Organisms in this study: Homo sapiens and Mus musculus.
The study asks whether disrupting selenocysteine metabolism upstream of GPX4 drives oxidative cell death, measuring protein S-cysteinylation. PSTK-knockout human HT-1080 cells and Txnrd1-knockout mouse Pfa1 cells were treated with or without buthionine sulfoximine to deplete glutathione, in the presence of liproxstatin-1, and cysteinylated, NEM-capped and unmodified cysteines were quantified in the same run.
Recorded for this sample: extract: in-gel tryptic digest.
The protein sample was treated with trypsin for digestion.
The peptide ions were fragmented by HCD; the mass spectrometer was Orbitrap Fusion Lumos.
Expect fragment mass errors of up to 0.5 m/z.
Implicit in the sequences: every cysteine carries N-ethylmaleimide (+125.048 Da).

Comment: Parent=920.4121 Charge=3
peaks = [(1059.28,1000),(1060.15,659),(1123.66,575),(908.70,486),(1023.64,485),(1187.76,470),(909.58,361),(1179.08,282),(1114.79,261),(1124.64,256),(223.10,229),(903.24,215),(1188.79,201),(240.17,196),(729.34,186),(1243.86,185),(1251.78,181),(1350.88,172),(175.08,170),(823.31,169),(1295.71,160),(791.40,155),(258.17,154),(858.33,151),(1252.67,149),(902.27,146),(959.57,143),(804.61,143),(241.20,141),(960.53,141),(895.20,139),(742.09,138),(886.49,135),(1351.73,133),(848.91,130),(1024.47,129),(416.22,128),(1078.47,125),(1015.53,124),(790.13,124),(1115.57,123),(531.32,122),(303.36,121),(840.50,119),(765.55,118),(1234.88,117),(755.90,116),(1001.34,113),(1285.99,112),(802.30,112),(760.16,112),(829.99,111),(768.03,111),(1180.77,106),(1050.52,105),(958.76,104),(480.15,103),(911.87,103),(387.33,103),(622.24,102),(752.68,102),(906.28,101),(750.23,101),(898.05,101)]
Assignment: (+42.01)-QSQQEAEEEEREEEEEAQIIQR
Certainty: 80%
Other possibilities: n/a
Measured neutral mass: 2758.214 Da
Fragment ions:
y1: 175.08
b2-18: 240.17
b2: 258.17
y2: 303.36
y3: 416.22
y12^2+: 765.55
b13^2+: 823.31
y13^2+: 829.99
y7-17: 840.50
y16^2+: 1023.64
y17^2+: 1059.28
y18^2+: 1123.66
y19^2+: 1187.76
y20^2+: 1251.78